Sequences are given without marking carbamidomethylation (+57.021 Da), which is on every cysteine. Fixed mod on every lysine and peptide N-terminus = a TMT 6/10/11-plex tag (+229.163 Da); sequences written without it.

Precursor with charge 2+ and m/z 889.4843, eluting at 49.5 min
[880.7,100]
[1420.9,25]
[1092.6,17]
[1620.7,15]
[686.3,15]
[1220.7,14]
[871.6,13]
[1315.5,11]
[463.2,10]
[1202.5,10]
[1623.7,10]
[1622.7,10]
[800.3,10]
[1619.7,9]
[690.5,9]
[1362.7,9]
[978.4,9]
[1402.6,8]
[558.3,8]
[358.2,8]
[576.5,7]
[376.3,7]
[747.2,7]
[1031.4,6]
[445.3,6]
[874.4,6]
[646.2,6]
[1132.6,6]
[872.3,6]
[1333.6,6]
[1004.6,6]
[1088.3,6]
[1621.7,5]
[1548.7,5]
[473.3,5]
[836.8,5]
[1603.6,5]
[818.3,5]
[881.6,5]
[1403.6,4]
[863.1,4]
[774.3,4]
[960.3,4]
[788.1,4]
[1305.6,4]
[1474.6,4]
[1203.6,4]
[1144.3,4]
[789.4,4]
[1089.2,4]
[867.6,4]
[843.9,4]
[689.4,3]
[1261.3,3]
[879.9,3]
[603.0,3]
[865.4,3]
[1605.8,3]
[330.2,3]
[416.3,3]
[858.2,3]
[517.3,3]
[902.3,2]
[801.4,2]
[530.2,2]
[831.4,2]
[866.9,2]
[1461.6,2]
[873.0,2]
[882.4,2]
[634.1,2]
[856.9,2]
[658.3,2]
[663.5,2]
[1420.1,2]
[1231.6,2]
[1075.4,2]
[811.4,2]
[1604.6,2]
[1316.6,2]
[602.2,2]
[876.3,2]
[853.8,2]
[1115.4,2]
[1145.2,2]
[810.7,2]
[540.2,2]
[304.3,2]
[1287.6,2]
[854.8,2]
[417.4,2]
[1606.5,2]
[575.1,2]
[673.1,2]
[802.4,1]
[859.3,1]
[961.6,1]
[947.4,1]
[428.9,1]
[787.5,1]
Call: QSLQNCQNLSK (confidence 99%)
Modified residues: only the fixed ones | Backbone bonds with an ion: 10 of 10 | From protein: Girdin (Ccdc88a, Q5SNZ0) | Observed mass: 1776.954 Da
What each peak is: 376.3: y1 +K | 463.2: y2 +S | 576.5: y3 +L | 690.5: y4 +N | 818.3: y5 +Q | 978.4: y6 +C | 1092.6: y7 +N | 1220.7: y8 +Q | 1333.6: y9 +L | 1420.9: y10 +S | 558.3: b3 +QSL | 686.3: b4 +Q | 800.3: b5 +N | 1202.5: b8 +CQN | 1315.5: b9 +L | 1402.6: b10 +S | 1075.4: y7-17 | 330.2: a1 | 530.2: a3 | 880.7: precursor-18^2

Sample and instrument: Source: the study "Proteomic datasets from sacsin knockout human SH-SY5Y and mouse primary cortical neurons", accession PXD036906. The sample derives from Mus musculus. Protein cleavage by trypsin. MS2 fragmentation method: CID. Fragments were measured at unit resolution, so match them within 0.5 m/z.